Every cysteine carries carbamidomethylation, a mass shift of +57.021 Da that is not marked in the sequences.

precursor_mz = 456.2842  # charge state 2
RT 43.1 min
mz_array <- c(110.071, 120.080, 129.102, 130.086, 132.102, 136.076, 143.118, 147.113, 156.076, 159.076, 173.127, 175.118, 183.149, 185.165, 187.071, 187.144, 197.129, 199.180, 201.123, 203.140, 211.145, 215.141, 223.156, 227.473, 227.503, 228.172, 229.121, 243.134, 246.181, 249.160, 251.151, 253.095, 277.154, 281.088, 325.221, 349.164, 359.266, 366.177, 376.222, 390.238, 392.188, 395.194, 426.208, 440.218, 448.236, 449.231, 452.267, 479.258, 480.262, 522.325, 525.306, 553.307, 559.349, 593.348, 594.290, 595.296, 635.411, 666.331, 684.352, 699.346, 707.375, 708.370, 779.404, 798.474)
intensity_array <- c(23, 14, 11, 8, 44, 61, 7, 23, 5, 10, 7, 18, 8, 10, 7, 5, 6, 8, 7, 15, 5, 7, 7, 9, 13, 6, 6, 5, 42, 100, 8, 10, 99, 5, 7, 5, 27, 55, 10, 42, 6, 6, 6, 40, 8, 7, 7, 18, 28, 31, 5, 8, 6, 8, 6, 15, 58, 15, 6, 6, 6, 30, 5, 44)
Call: IYLYLVK
Estimated confidence: confident
Chemical formula: C47H74N8O10
Monoisotopic mass: 910.5528 Da
Share of listed intensity explained: 54%
Bond coverage: 6 of 6
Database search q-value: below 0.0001
Source protein: Glycine--tRNA ligase (GARS1, A5D7A2)
Position in protein: 413-419
Observed mass: 910.554 Da
Fragment annotation: {"y1-H2O": 129.102, "y1-NH3": 130.086, "imm. Y": 136.076, "y1": 147.113, "y2-H2O": 228.172, "y2": 246.181, "a2": 249.160, "b2": 277.154, "y3": 359.266, "int(YLV)": 376.222, "b3": 390.238, "int(YLY)": 440.218, "y4": 522.325, "a4": 525.306, "b4": 553.307, "y5": 635.411, "y6": 798.474}

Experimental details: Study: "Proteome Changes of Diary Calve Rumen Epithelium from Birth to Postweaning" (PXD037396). The sample under study is from Bos taurus. The sample: strain: Holstein; material: rumen epithelium. Digestion: trypsin. Data were collected with HCD fragmentation on Q Exactive HF.